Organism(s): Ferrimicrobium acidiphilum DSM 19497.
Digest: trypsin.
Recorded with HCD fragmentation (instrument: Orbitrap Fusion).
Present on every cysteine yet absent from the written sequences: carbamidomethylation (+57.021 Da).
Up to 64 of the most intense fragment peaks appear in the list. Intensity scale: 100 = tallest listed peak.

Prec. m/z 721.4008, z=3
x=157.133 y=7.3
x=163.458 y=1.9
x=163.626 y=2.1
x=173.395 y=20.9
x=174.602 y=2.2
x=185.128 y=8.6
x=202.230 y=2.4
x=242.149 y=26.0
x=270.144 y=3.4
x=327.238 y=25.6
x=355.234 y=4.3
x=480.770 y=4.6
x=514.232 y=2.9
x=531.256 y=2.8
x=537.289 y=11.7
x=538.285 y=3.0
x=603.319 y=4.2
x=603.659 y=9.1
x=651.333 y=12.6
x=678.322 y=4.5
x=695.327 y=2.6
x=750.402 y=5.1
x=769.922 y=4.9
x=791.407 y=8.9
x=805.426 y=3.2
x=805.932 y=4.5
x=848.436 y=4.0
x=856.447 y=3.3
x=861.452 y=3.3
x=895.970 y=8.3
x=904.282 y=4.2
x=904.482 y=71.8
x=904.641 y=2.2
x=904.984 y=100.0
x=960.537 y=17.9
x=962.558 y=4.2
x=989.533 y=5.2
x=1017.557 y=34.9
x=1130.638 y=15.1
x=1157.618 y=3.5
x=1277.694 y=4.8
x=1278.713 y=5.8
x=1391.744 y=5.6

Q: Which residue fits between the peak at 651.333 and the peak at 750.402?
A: The peaks are 99.069 apart, matching valine (V) with residue mass 99.068.

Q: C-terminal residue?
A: R = arginine.

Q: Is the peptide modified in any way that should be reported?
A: No, there is none to report.

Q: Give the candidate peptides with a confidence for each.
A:
1) ALGIPTAFNFLGPLVNPGHAR	0.99

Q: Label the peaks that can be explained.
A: [(157.133, "a_2"), (185.128, "b_2"), (242.149, "b_3"), (270.144, "int PTA"), (327.238, "a_4"), (355.234, "b_4"), (480.770, "y_9++"), (531.256, "int PTAFN"), (537.289, "y_5"), (651.333, "y_6"), (678.322, "int PTAFNF"), (750.402, "y_7"), (769.922, "y_14++"), (805.426, "y_15++"), (805.932, "y_15++ isotope"), (895.970, "y_17-NH3++"), (904.482, "y_17++"), (904.984, "y_17++ isotope"), (960.537, "y_9"), (989.533, "y_19++"), (1017.557, "y_10"), (1130.638, "y_11"), (1277.694, "y_12"), (1391.744, "y_13")]

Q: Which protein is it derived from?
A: Anthranilate phosphoribosyltransferase (trpD, A0A0D8FU01), residues 206 to 226.

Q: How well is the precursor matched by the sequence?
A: The computed m/z is 721.4005; the error is therefore +0.4 ppm.